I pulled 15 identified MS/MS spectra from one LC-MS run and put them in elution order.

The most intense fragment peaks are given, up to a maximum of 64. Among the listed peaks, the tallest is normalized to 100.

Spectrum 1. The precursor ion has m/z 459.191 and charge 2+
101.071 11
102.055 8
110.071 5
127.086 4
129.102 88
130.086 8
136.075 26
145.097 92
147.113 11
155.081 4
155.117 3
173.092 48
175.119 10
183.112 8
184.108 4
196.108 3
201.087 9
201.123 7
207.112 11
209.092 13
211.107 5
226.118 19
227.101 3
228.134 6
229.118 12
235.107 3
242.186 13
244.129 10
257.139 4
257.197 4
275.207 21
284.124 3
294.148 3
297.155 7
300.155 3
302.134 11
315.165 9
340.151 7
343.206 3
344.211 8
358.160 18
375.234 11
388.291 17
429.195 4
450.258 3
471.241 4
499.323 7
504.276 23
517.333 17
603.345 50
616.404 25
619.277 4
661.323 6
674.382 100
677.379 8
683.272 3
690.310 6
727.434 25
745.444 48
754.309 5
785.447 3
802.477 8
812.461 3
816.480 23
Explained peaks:
y1 +K: 147.11
y2 +M[Oxidation]: 294.15
y5 +EME: 683.27
y6 +A: 754.31
b2 +YA: 235.11
y1-H2O: 129.10
y1-NH3: 130.09
y5-CH4SO: 619.28
y6-CH4SO: 690.31
a2: 207.11
E immonium: 102.06
Y immonium: 136.08
Top candidate: YAEMEM[Oxidation]K, probability 85%; alternatively something unlisted, probability 15%
Calculated monoisotopic mass: 916.3670 Da
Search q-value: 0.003
Residues the ladder does not order: E3-E5

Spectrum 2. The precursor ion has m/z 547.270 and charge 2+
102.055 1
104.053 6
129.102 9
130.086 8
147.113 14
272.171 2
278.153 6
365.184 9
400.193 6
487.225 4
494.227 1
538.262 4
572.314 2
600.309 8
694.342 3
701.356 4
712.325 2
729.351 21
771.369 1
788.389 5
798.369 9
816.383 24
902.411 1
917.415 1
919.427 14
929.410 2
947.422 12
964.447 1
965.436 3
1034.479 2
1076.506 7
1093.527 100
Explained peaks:
y1 +K: 147.11
y2 +M: 278.15
y3 +S: 365.18
y4 +E: 494.23
y6 +SL: 694.34
b3 +RQD: 400.19
b4 +S: 487.23
b5 +L: 600.31
b6 +E: 729.35
b7 +S: 816.38
b8 +M: 947.42
y1-H2O: 129.10
y1-NH3: 130.09
b6-NH3: 712.33
b7-H2O: 798.37
b8-H2O: 929.41
a5: 572.31
a6: 701.36
a7: 788.39
a8: 919.43
p-H2O^2: 538.26
p: 1093.53
E immonium: 102.06
M immonium: 104.05
Top candidate: RQDSLESMK, probability 99%
Calculated monoisotopic mass: 1092.5234 Da
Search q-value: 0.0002
Residues the ladder does not order: R1-D3

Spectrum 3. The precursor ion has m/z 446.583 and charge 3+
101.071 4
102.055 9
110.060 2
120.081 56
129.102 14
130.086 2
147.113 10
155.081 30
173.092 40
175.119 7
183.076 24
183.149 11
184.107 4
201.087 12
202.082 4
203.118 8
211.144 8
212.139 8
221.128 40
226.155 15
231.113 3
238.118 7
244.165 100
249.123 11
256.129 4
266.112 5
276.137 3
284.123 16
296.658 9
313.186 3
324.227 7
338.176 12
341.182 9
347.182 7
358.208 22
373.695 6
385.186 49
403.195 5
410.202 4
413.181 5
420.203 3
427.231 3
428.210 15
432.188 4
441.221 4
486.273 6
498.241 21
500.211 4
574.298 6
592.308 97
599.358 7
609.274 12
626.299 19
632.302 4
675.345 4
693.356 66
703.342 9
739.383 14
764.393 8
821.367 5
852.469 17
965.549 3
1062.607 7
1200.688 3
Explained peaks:
y1 +R: 175.12
y3 +HE: 441.22
y4 +G: 498.24
y5 +Q: 626.30
y6 +L: 739.38
y7 +L: 852.47
y8 +I: 965.55
y9 +P: 1062.61
b2 +M[Oxidation]K: 276.14
b4 +PI: 486.27
b5 +L: 599.36
y5-NH3: 609.27
b2-CH4SO: 212.14
Q immonium: 101.07
E immonium: 102.06
Top candidate: M[Oxidation]KPILLQGHER, probability 90%
Calculated monoisotopic mass: 1336.7285 Da
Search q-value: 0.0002
Residues the ladder does not order: M1-K2, H9-E10

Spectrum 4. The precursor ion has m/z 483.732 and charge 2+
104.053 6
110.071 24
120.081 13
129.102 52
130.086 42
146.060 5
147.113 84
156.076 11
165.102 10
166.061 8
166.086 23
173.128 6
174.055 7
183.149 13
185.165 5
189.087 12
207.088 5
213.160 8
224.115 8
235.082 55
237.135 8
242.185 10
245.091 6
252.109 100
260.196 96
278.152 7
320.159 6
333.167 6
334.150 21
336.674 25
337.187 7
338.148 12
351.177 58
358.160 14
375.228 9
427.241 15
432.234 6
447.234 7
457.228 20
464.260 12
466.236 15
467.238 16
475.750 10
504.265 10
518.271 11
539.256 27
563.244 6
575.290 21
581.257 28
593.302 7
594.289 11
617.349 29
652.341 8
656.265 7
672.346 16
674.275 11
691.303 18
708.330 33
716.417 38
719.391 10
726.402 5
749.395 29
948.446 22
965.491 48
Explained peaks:
y1 +K: 147.11
y2 +M: 278.15
y4 +ST: 466.24
y5 +D: 581.26
y1-H2O: 129.10
y1-NH3: 130.09
y5-H2O: 563.24
M immonium: 104.05
Top candidate: QGSLDSTMK, probability 90%
Calculated monoisotopic mass: 965.4488 Da
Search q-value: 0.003
Residues the ladder does not order: Q1-L4, S6-T7
Apparently also in the isolation window: NHVIEDIK [z=2] - b2 252.11, y2 260.20, b3 351.18, b4 464.26, y4 504.27, b5 593.30, y5 617.35, b6 708.33, y6 716.42

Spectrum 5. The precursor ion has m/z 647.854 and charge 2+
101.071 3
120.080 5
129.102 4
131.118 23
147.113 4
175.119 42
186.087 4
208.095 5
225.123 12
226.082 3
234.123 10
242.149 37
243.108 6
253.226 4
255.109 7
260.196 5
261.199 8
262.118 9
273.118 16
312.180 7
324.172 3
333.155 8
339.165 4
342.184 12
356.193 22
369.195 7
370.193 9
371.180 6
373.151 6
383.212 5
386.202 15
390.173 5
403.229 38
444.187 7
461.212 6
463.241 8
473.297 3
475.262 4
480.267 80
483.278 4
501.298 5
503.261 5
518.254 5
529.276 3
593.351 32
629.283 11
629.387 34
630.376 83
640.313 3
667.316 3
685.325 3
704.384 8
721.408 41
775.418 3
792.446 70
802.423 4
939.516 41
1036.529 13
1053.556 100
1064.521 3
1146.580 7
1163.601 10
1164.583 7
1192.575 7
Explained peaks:
y1 +R: 175.12
y2 +H: 312.18
y3 +A: 383.21
y4 +P: 480.27
y5 +L: 593.35
y6 +Q: 721.41
y7 +A: 792.45
y8 +F: 939.52
y9 +N: 1053.56
b2 +LQ: 242.15
b3 +N: 356.19
b4 +F: 503.26
y4-NH3: 463.24
y6-NH3: 704.38
y7-NH3: 775.42
y9-NH3: 1036.53
y10-NH3: 1164.58
b2-NH3: 225.12
b3-NH3: 339.17
b6-NH3: 685.33
a4: 475.26
internal NF-CO: 234.12
internal QN: 243.11
internal NF: 262.12
internal NFA: 333.16
internal QNF: 390.17
internal QNFA: 461.21
Q immonium: 101.07
F immonium: 120.08
Top candidate: LQNFAQLPAHR, probability 99%
Calculated monoisotopic mass: 1293.6942 Da
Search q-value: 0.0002
Residues the ladder does not order: L1-Q2

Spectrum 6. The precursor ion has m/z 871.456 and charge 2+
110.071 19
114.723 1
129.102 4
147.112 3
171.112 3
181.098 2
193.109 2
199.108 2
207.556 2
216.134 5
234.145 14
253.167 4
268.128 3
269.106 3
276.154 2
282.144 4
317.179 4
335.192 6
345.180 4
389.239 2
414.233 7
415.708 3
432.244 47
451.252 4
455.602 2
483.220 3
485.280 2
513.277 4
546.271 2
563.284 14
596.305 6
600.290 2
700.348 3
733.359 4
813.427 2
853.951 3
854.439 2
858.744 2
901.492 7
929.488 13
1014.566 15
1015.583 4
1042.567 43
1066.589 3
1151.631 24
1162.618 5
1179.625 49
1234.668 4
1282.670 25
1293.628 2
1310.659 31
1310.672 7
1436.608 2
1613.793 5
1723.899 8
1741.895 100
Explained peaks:
y1 +K: 147.11
y2 +S: 234.15
y3 +T: 335.19
y4 +P: 432.24
y5 +M: 563.28
y6 +H: 700.35
y7 +L: 813.43
b4: 513.28
b6 +YG: 733.36
b7^2 +P: 415.71
b8 +V: 929.49
b9 +L: 1042.57
b10 +H: 1179.63
b11 +M: 1310.67
y1-H2O: 129.10
y2-H2O: 216.13
y3-H2O: 317.18
y4-H2O: 414.23
b2-NH3: 253.17
b11-NH3: 1293.63
a4: 485.28
a8: 901.49
a9: 1014.57
a10: 1151.63
a11: 1282.67
p: 1741.90
internal PT-CO: 171.11
internal PT-H2O: 181.10
internal PT: 199.11
internal HM: 269.11
H immonium: 110.07
Top candidate: LRNEYGPVLHMPTSK, probability 99%
Calculated monoisotopic mass: 1740.8981 Da
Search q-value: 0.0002
Residues the ladder does not order: L1-E4, Y5-G6

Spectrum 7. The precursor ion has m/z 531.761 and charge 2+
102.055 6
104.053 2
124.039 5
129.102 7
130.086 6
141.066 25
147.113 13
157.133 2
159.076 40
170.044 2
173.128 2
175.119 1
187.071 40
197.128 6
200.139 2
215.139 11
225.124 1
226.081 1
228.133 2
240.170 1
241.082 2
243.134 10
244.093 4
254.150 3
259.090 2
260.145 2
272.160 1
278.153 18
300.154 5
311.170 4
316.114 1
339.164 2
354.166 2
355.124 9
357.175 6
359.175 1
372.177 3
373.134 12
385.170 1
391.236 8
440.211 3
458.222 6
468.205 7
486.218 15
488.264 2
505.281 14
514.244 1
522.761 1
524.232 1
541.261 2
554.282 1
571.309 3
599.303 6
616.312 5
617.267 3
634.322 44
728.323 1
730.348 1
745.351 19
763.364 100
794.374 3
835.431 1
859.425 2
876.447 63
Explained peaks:
y1 +K: 147.11
y2 +M: 278.15
y3 +L: 391.24
y4 +N: 505.28
y5 +E: 634.32
y6 +E: 763.36
y7 +I: 876.45
b2 +GE: 187.07
b3 +I: 300.15
y1-H2O: 129.10
y1-NH3: 130.09
y5-H2O: 616.31
y6-H2O: 745.35
y7-NH3: 859.43
a2: 159.08
a3: 272.16
internal NL-CO: 200.14
internal EI-CO: 215.14
internal EI-H2O: 225.12
internal EN-H2O: 226.08
internal NL: 228.13
internal EE-H2O: 241.08
internal EI: 243.13
internal EN: 244.09
internal EE: 259.09
internal ENL-H2O: 339.16
internal EIE-H2O: 354.17
internal EEN-H2O: 355.12
internal ENL: 357.18
internal NLM: 359.18
internal EIE: 372.18
internal EEN: 373.13
internal IEEN: 486.22
E immonium: 102.06
M immonium: 104.05
Top candidate: GEIEENLMK, probability 99%
Calculated monoisotopic mass: 1061.5063 Da
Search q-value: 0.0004
Residues the ladder does not order: G1-E2

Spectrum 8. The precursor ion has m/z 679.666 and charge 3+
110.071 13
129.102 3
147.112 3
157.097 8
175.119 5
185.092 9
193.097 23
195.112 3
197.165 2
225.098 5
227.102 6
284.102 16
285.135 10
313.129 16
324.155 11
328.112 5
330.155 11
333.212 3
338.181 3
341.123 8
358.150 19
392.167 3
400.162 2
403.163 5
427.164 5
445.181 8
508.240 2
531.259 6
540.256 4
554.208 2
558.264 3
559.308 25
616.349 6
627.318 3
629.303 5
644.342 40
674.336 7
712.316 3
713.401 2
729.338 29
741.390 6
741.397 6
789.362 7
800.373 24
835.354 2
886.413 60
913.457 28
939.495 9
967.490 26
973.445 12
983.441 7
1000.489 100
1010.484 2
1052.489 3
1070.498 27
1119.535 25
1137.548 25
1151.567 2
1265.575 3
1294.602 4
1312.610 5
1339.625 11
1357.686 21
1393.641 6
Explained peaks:
y1 +K: 147.11
y3 +SV: 333.21
y5 +PE: 559.31
y6 +D: 674.34
y7 +D: 789.36
y8 +P: 886.41
y9 +S: 973.45
y10 +P: 1070.50
y13 +PPE: 1393.64
b4: 531.26
b5 +L: 644.34
b6 +P: 741.40
b8 +PE: 967.49
b10 +PS: 1151.57
y1-H2O: 129.10
y10-H2O: 1052.49
b5-NH3: 627.32
a5: 616.35
a6: 713.40
a8: 939.50
internal PPE: 324.16
internal PDD: 328.11
internal LEC[Carbamidomethyl]: 403.16
internal PPEPS: 508.24
internal PDDPE: 554.21
Top candidate: KLEC[Carbamidomethyl]LPPEPSPDDPESVK, probability 99%
Calculated monoisotopic mass: 2035.9772 Da
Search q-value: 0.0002
Residues the ladder does not order: K1-C4, P7-E8, P14-E15, S16-V17

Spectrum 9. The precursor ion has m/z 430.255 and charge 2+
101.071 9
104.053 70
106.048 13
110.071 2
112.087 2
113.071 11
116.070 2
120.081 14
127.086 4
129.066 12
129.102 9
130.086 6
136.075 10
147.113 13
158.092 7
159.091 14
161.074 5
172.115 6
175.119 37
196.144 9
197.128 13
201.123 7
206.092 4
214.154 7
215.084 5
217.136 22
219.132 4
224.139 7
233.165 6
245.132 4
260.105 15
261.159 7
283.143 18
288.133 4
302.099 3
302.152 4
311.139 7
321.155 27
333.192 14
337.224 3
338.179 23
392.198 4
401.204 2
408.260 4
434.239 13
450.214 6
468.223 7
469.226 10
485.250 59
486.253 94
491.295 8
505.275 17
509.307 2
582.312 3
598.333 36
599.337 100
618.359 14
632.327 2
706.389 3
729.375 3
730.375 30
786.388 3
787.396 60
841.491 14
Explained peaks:
y1 +K: 147.11
y2 +W: 333.19
y3 +T: 434.24
y4 +A: 505.28
y5 +L: 618.36
y1-H2O: 129.10
y1-NH3: 130.09
b2-H2O: 224.14
b3-H2O: 337.22
b4-H2O: 408.26
b5-H2O: 509.31
a1: 101.07
a2: 214.15
W immonium: 159.09
Top candidate: QLLATWK, probability 90%
Calculated monoisotopic mass: 858.4963 Da
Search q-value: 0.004
Residues the ladder does not order: Q1-L2

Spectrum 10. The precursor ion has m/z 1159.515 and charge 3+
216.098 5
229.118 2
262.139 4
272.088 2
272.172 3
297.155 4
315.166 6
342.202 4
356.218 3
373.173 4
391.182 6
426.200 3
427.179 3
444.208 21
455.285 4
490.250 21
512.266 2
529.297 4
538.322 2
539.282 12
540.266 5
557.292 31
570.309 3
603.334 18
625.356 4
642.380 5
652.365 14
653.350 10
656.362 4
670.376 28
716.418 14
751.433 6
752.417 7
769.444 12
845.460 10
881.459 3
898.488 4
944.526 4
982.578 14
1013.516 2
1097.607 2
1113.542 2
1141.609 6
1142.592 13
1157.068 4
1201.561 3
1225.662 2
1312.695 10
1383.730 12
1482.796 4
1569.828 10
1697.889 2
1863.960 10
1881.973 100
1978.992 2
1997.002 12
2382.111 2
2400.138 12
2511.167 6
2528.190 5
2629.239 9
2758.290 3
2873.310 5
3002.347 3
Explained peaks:
y2 +PR: 272.17
y8: 982.58
y9 +D: 1097.61
y10 +Q: 1225.66
y11 +S: 1312.70
y12 +A: 1383.73
y13 +V: 1482.80
y14 +S: 1569.83
y15 +Q: 1697.89
y17 +PS: 1881.97
y18 +D: 1997.00
y20^2 +ND: 1113.54
y22 +SS: 2400.14
y23 +Q: 2528.19
y24 +T: 2629.24
y25 +E: 2758.29
y26 +D: 2873.31
y27 +E: 3002.35
y17-H2O: 1863.96
y18-H2O: 1978.99
y22-H2O: 2382.11
y23-NH3: 2511.17
b3-H2O: 272.09
internal QS: 216.10
internal QSV-H2O: 297.16
internal QSV: 315.17
internal EII: 356.22
Top candidate: DSSGQEDETQSSNDDPSQSVASQDAQEIIRPR, probability 99%
Calculated monoisotopic mass: 3475.5207 Da
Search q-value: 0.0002
Residues the ladder does not order: D1-Q5, N13-D14, P16-S17, A25-R30, P31-R32

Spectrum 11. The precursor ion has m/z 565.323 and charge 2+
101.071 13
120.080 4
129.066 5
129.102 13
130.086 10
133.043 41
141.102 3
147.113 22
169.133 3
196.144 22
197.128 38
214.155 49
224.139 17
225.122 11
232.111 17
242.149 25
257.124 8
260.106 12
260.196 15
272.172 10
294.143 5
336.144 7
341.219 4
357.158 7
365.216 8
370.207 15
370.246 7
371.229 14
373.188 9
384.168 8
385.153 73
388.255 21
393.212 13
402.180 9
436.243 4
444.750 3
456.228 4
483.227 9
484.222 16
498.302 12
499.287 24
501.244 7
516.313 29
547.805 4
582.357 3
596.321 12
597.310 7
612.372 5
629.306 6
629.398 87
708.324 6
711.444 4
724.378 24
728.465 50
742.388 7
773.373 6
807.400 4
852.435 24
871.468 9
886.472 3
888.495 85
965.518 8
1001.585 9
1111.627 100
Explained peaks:
y1 +K: 147.11
y2 +L: 260.20
y3 +Q: 388.26
y4 +Q: 516.31
y5 +L: 629.40
y6 +V: 728.47
y7 +C[Carbamidomethyl]: 888.50
y7^2: 444.75
y8 +L: 1001.59
b2 +QL: 242.15
b3 +C[Carbamidomethyl]: 402.18
b4 +V: 501.24
b6 +LQ: 742.39
y1-H2O: 129.10
y1-NH3: 130.09
y3-H2O: 370.25
y3-NH3: 371.23
y4-H2O: 498.30
y4-NH3: 499.29
y5-NH3: 612.37
y6-NH3: 711.44
y7-NH3: 871.47
b2-H2O: 224.14
b2-NH3: 225.12
b3-H2O: 384.17
b3-NH3: 385.15
b4-NH3: 484.22
b5-H2O: 596.32
b5-NH3: 597.31
b6-H2O: 724.38
b7-H2O: 852.44
b8-H2O: 965.52
a1: 101.07
a2: 214.16
internal C[Carbamidomethyl]V-CO: 232.11
internal QQ: 257.12
internal C[Carbamidomethyl]V: 260.11
internal VLQ: 341.22
internal LQQ: 370.21
internal LC[Carbamidomethyl]V: 373.19
C(cam) immonium: 133.04
Top candidate: QLC[Carbamidomethyl]VLQQLK, probability 99%
Calculated monoisotopic mass: 1128.6325 Da
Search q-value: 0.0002
Residues the ladder does not order: none

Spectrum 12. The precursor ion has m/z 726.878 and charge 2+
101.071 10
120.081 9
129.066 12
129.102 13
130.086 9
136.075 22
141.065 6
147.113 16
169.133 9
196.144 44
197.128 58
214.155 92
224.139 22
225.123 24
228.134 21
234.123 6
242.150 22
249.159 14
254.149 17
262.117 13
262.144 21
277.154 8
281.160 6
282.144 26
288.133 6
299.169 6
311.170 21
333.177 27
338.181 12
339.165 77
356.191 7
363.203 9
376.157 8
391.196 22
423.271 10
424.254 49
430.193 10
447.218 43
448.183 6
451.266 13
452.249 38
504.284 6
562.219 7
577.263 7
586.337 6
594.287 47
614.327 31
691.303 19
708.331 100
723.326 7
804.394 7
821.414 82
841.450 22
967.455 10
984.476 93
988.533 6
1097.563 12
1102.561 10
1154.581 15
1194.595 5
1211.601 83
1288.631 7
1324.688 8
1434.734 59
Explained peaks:
y1 +K: 147.11
y3 +AD: 333.18
y4 +N: 447.22
y5 +F: 594.29
y6 +N: 708.33
y7 +I: 821.41
y8 +Y: 984.48
y9 +L: 1097.56
y10 +G: 1154.58
y11 +G: 1211.60
y12 +L: 1324.69
b2 +QL: 242.15
b3 +G: 299.17
b4 +G: 356.19
y1-H2O: 129.10
y1-NH3: 130.09
y4-NH3: 430.19
y5-NH3: 577.26
y6-NH3: 691.30
y7-NH3: 804.39
y8-NH3: 967.46
b2-H2O: 224.14
b2-NH3: 225.12
b3-H2O: 281.16
b3-NH3: 282.14
b4-H2O: 338.18
b4-NH3: 339.17
b5-H2O: 451.27
b5-NH3: 452.25
b6-H2O: 614.33
b8-H2O: 841.45
b10-H2O: 1102.56
b12-H2O: 1288.63
a1: 101.07
a2: 214.16
internal IN: 228.13
internal NF-CO: 234.12
internal LY-CO: 249.16
internal NF: 262.12
internal LY: 277.15
internal YIN: 391.20
internal FNAD: 448.18
internal LYIN: 504.28
F immonium: 120.08
Y immonium: 136.08
Top candidate: QLGGLYINFNADK, probability 99%
Calculated monoisotopic mass: 1451.7409 Da
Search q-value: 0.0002
Residues the ladder does not order: A11-D12

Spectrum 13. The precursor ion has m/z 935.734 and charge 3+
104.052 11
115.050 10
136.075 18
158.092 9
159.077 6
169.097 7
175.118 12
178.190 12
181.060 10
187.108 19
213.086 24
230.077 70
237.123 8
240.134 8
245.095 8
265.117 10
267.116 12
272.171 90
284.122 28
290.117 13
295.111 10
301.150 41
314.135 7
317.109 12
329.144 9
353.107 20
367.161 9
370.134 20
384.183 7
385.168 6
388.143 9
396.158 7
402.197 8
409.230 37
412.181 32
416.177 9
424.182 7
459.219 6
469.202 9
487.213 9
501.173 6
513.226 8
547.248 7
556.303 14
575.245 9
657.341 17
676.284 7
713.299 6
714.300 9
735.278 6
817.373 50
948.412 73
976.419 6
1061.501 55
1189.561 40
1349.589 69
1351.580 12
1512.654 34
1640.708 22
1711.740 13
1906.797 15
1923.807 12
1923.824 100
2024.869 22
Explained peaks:
y1 +R: 175.12
y2 +P: 272.17
y3 +H: 409.23
y4 +F: 556.30
y5 +T: 657.34
y6 +C[Carbamidomethyl]: 817.37
y7 +M: 948.41
y8 +L: 1061.50
y9 +Q: 1189.56
y10 +C[Carbamidomethyl]: 1349.59
y11 +Y: 1512.65
y12 +Q: 1640.71
y13 +A: 1711.74
y15 +PD: 1923.82
y16 +T: 2024.87
b2 +GG: 115.05
b3 +D: 230.08
b4 +V: 329.14
b5 +S: 416.18
b6 +A: 487.21
y1-NH3: 158.09
y15-NH3: 1906.80
b6-H2O: 469.20
a4: 301.15
a6: 459.22
internal SA: 159.08
internal VS-H2O: 169.10
internal VS: 187.11
internal PD: 213.09
internal YT-CO: 237.12
internal YT: 265.12
internal MY-CO: 267.12
internal PDA: 284.12
internal SAM: 290.12
internal MY: 295.11
internal TPD: 314.14
internal TPDA: 385.17
internal MYT: 396.16
internal PDAQ: 412.18
internal PDAQY: 575.25
internal PDAQYC[Carbamidomethyl]: 735.28
M immonium: 104.05
Y immonium: 136.08
Top candidate: GGDVSAMYTPDAQYC[Carbamidomethyl]QLMC[Carbamidomethyl]TFHPR, probability 99%
Calculated monoisotopic mass: 2804.1815 Da
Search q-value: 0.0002
Residues the ladder does not order: M7-Y8, P10-D11

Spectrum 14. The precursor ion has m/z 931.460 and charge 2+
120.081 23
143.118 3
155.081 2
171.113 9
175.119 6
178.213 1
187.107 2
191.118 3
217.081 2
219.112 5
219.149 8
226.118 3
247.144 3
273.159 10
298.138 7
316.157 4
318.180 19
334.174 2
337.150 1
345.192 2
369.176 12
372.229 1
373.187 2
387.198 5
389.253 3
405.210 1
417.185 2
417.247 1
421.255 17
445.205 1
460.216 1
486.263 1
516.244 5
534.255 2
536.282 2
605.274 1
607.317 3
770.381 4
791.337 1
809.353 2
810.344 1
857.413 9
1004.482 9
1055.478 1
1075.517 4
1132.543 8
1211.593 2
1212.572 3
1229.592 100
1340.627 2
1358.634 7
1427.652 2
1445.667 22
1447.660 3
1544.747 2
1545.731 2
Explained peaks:
y1 +R: 175.12
y3 +FV: 421.26
y4 +D: 536.28
y5 +A: 607.32
y6 +Y: 770.38
y7 +S: 857.41
y8 +F: 1004.48
y9 +A: 1075.52
y10 +G: 1132.54
y11 +P: 1229.59
y12 +E: 1358.63
y13 +S: 1445.67
y14 +V: 1544.75
b2 +VA: 171.11
b3 +F: 318.18
b4 +V: 417.25
y11-NH3: 1212.57
y12-H2O: 1340.63
y13-H2O: 1427.65
a2: 143.12
a4: 389.25
internal PG: 155.08
internal VS: 187.11
internal AF-CO: 191.12
internal SE: 217.08
internal AF: 219.11
internal FV-CO: 219.15
internal PGA: 226.12
internal FV: 247.14
internal FVS: 334.17
internal PGAF: 373.19
internal AFVS: 405.21
internal PGAFS: 460.22
F immonium: 120.08
Top candidate: VAFVSEPGAFSYADFVR, probability 99%
Calculated monoisotopic mass: 1860.9046 Da
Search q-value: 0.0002
Residues the ladder does not order: V1-A2, F15-V16

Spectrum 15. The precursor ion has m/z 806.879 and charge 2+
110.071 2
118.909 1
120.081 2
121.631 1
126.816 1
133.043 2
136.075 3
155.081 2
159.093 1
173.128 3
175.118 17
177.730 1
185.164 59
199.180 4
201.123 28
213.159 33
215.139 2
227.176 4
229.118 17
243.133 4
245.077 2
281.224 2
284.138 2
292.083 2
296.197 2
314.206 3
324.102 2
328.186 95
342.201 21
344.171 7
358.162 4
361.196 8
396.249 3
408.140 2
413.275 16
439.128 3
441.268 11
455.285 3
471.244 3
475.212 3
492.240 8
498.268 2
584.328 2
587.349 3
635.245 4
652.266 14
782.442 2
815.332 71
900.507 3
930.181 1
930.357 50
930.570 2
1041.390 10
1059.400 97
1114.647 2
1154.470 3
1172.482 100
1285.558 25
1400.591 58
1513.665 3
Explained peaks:
y1 +R: 175.12
y2 +W: 361.20
y3 +M: 492.24
y4 +C[Carbamidomethyl]: 652.27
y5 +Y: 815.33
y6 +D: 930.36
y7 +E: 1059.40
y8 +L: 1172.48
y9 +I: 1285.56
y10 +D: 1400.59
y11 +L: 1513.67
b2 +VL: 213.16
b3 +D: 328.19
b4 +I: 441.27
y2-NH3: 344.17
y3-NH3: 475.21
y4-NH3: 635.25
y7-H2O: 1041.39
y8-H2O: 1154.47
a2: 185.16
a4: 413.28
internal IL-CO: 199.18
internal LD-CO: 201.12
internal LE-CO: 215.14
internal IL: 227.18
internal LD: 229.12
internal LE: 243.13
internal ED: 245.08
internal YC[Carbamidomethyl]: 324.10
internal LDI: 342.20
internal LED: 358.16
internal EDY: 408.14
internal DYC[Carbamidomethyl]: 439.13
internal LDIL: 455.29
internal DILE: 471.24
C(cam) immonium: 133.04
Y immonium: 136.08
W immonium: 159.09
Top candidate: VLDILEDYC[Carbamidomethyl]MWR, probability 99%
Calculated monoisotopic mass: 1611.7425 Da
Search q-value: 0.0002
Residues the ladder does not order: none

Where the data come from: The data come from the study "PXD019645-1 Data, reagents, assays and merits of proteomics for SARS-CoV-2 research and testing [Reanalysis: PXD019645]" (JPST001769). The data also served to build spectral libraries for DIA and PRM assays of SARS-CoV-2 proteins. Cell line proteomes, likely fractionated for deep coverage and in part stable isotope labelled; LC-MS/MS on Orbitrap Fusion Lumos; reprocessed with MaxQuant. The digesting enzyme was trypsin. Note that the instrument was Orbitrap Fusion Lumos.